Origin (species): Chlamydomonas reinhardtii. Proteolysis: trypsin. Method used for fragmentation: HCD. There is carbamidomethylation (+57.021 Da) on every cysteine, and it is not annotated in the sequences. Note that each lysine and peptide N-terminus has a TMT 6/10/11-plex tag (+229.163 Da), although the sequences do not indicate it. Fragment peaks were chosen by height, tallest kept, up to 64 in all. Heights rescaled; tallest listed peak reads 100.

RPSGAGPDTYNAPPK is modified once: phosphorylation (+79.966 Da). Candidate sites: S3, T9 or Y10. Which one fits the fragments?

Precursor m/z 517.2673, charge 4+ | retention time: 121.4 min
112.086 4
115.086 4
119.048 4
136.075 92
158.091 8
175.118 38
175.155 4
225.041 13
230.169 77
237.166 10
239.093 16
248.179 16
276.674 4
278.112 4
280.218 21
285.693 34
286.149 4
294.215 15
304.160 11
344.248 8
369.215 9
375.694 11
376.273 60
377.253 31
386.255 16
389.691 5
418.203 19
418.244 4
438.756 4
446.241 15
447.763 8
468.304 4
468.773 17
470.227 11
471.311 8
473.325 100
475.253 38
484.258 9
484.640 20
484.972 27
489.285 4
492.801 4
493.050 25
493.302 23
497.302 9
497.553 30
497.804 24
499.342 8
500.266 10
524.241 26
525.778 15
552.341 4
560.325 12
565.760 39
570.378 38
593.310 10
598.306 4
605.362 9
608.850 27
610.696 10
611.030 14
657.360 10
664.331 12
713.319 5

Site: S3. Peptide: RPS[Phospho]GAGPDTYNAPPK. Fits S3, not T9: b5^2+ at 389.691, b6^2+ at 418.203 and b8^2+ at 524.241. The observation of b5^2+ at 389.691, b6^2+ at 418.203 and b8^2+ at 524.241 is consistent with S3 and inconsistent with Y10.

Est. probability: 0.99
Identified fragments:
y1 376.273
y2 473.325
y2^2+ 237.166
y3 570.378
y3^2+ 285.693
b5^2+ 389.691
b6^2+ 418.203
b8^2+ 524.241
b11^2+ 713.319
b3-H3PO4 552.341
b3-H3PO4^2+ 276.674
b6-H3PO4^2+ 369.215
b8-H3PO4^2+ 475.253
b9-H3PO4^2+ 525.778
b9-H2O^2+ 565.760
b11-H3PO4^2+ 664.331
YN internal 278.112
imm R-NH3 112.086
imm Y 136.075
tag ion 230.169